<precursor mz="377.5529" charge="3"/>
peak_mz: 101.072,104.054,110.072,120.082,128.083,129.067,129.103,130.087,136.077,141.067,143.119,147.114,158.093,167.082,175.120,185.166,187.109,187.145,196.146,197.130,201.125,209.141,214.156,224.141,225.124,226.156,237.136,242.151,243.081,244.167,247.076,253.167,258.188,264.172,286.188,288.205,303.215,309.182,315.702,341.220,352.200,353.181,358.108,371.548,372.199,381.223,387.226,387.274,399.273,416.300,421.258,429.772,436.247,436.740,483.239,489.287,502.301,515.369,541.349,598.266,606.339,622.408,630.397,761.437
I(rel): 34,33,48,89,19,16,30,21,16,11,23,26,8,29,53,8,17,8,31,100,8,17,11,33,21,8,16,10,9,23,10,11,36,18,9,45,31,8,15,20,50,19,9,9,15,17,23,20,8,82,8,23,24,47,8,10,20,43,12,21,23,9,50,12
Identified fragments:
* 101.072 = a1
* 104.054 = imm(M)
* 129.103 = y1-H2O
* 130.087 = y1-NH3
* 147.114 = y1
* 214.156 = a2
* 224.141 = b2-H2O
* 225.124 = b2-NH3
* 242.151 = b2
* 247.076 = internal MD
* 258.188 = y4²⁺
* 286.188 = y2-NH3
* 303.215 = y2
* 315.702 = y5²⁺
* 352.200 = b3-H2O
* 353.181 = b3-NH3
* 371.548 = parent-H2O³⁺
* 381.223 = y6²⁺
* 399.273 = y3-NH3
* 416.300 = y3
* 436.247 = y7-H2O²⁺
* 436.740 = y7-NH3²⁺
* 483.239 = b4-H2O
* 515.369 = y4
* 598.266 = b5-H2O
* 630.397 = y5
* 761.437 = y6
Proposed peptide: QLQMDVIRK
Match probability: 99%
Modifications: none
Bonds covered: 7 of 8
Protein's organism: Homo sapiens
Neutral mass: 1129.637 Da
Residues the ladder does not order: Q1-L2

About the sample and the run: Sample from Homo sapiens. Conditions of this sample: method: Q Exactive, LC-MS/MS. Cleavage enzyme: trypsin. Fragmentation technique: HCD.